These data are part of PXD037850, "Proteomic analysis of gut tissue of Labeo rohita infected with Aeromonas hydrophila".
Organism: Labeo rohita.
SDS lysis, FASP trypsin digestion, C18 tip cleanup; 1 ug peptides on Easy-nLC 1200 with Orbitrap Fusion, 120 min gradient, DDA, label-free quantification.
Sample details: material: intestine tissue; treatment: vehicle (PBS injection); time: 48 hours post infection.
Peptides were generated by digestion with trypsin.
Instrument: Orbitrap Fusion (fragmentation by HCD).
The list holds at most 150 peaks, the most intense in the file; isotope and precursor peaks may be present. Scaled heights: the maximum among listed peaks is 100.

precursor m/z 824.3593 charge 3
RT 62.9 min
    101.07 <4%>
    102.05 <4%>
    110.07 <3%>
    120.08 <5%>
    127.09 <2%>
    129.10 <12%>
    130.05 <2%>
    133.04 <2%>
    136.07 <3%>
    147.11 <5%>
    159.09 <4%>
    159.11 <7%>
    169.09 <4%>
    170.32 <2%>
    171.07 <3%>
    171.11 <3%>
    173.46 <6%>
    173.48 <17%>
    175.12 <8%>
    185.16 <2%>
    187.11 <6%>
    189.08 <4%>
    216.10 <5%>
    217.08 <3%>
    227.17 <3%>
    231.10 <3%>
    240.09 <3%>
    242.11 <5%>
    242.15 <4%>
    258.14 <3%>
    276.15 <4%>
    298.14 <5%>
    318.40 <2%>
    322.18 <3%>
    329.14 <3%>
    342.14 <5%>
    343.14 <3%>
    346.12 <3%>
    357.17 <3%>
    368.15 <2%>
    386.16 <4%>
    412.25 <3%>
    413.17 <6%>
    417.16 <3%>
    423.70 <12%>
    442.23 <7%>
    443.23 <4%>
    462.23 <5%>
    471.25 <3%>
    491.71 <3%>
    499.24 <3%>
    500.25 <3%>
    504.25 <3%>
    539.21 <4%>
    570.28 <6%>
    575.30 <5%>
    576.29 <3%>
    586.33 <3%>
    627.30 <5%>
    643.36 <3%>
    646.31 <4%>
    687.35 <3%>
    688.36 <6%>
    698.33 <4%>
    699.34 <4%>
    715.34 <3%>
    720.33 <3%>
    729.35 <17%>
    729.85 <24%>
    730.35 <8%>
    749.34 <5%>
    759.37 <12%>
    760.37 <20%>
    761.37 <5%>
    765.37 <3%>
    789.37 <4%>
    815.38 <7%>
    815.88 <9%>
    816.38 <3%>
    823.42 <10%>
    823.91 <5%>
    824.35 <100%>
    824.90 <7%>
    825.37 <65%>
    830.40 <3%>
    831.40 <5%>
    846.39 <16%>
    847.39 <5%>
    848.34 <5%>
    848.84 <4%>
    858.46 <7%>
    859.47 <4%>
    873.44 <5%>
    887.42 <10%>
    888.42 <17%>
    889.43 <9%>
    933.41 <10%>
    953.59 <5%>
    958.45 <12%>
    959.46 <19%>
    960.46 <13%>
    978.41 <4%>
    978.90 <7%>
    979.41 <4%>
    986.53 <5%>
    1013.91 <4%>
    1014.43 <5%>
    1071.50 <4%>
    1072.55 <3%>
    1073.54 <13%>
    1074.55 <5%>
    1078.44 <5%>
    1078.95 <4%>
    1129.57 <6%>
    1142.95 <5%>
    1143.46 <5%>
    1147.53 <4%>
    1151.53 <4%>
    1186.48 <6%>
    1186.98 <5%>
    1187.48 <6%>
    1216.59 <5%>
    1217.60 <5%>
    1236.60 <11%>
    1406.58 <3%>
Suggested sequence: VSEEAFLKEC[+57.0215]DDDSPGTEWEK 0.99
PTMs: carbamidomethylation on C10; Elemental formula: C105H155N25O42S; Monoisotopic mass: 2470.0482 Da; Error: +3.2 ppm; Explained intensity: 31%; Cleavages seen: 12 of 20; Protein match: Clathrin light chain (ROHU_018837, A0A498N4R1); Residues: 178-198; Protein's organism: Labeo rohita; Precursor neutral mass: 2470.056 Da; Order taken from the database: F6-L7, K8-D13, G16-E18
Peaks accounted for: precursor^3 (824.35), y7 (846.39), y1-H2O (129.10), y7^2 (423.70), y8 (933.41), a2 (159.11), y20^2 2nd isotope (1187.48), y20^2 (1186.48), b2 (187.11), b3-H2O (298.14), y3 (462.23), immonium F (120.08), y6 (749.34), y7 isotope (847.39), y14^2 (848.34), y18^2 (1078.44), y20^2 isotope (1186.98), y19^2 isotope (1143.46), y19^2 (1142.95), y1 (147.11), y16^2 (978.41), b2-H2O (169.09), immonium E (102.05), immonium W (159.09), y17^2 (1013.91), y14^2 isotope (848.84), y18^2 isotope (1078.95), y2 (276.15), b12-NH3 (1406.58), y2-H2O (258.14), immonium C(cam) (133.04)